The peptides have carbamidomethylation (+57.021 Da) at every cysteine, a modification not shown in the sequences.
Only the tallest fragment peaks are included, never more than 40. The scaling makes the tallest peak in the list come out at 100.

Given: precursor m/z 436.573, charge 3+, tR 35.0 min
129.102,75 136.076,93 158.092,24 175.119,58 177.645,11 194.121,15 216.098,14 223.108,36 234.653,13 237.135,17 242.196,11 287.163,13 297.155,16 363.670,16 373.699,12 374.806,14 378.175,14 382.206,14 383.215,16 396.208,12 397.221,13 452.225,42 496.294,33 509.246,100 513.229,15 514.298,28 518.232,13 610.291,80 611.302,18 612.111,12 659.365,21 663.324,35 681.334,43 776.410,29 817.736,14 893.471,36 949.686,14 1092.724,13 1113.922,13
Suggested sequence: AKNTVIATGGYGR [secure, 98%]
Elemental formula: C56H94N18O18 | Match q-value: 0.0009 | Protein: Succinate dehydrogenase [ubiquinone] flavoprotein subunit, mitochondrial (Sdha, Q8K2B3) | Location: 249-261 | Taxon: Mus musculus | Precursor neutral mass: 1306.697 Da | Residues the ladder does not order: A1-V5, G10-G12
Fragment matches: 175.12 -> y1 +R; 452.23 -> y4 +GYG; 509.25 -> y5 +G; 610.29 -> y6 +T; 681.33 -> y7 +A; 514.30 -> b5; 158.09 -> y1-NH3; 378.18 -> y3-NH3; 663.32 -> y7-H2O; 776.41 -> y8-H2O; 297.16 -> b3-NH3; 397.22 -> b4-H2O; 216.10 -> internal NT; 136.08 -> Y immonium

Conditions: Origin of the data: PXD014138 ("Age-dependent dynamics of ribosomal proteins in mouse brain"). Taxon: Mus musculus. Experimental condition: strain: CD-1 IGS. Digested with trypsin. Measurements were performed with Orbitrap Fusion as the instrument.